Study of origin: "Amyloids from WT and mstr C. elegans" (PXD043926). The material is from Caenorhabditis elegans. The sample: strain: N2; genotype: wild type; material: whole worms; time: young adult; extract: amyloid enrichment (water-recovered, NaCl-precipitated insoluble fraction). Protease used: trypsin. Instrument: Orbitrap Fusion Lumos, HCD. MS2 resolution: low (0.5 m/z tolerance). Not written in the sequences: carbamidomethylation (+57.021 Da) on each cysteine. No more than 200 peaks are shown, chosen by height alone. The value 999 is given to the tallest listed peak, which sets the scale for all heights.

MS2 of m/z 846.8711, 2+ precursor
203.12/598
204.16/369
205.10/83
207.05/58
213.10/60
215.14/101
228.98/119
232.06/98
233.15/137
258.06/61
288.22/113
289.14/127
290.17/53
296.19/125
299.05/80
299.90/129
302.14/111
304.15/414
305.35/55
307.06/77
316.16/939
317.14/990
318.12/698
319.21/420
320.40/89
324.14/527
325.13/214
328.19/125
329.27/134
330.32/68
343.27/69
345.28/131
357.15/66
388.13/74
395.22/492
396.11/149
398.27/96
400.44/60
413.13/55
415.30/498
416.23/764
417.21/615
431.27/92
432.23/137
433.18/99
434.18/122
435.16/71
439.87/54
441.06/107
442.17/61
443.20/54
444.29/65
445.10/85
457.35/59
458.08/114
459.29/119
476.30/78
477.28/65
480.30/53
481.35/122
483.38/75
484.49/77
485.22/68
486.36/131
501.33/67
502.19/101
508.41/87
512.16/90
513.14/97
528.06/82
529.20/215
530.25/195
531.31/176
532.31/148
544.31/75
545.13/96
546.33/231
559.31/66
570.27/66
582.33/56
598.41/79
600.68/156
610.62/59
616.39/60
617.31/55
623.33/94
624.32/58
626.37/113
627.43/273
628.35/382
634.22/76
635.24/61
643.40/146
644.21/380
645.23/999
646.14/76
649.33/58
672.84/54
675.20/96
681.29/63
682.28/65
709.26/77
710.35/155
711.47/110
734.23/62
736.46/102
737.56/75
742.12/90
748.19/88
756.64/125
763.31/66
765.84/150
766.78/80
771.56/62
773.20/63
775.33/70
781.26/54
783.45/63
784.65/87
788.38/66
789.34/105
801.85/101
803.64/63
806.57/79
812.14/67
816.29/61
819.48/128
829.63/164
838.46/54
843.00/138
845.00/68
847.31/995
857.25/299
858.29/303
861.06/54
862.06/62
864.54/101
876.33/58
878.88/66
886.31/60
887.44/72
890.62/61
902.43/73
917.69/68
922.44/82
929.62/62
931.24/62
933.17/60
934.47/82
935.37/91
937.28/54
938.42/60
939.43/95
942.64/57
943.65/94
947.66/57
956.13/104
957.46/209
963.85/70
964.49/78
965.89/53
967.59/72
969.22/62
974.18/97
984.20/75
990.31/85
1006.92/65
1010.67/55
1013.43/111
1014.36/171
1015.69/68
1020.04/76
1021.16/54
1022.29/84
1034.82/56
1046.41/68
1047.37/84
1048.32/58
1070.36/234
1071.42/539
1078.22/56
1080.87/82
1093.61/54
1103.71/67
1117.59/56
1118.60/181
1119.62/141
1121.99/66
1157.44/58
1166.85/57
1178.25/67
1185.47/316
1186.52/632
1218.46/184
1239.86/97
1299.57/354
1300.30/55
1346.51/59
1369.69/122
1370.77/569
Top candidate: YCALDGGVFFEDGSR
Estimated confidence: 70%
Other contenders: YCAIDGGVFFEDGSR [30%]
These differ only by I and L, which have the same mass.
Neutral mass: 1691.728 Da
Peak annotations for the first candidate:
* 434.18 = y4
* 710.35 = y6
* 857.25 = y7
* 1013.43 = y9
* 1070.36 = y10
* 1185.47 = y11
* 1369.69 = y13
* 324.14 = b2
* 395.22 = b3
* 508.41 = b4
* 623.33 = b5
* 302.14 = y3-NH3
* 938.42 = y8-H2O
* 939.43 = y8-NH3
* 296.19 = a2
* 480.30 = a4
* 396.11 = b3 iso1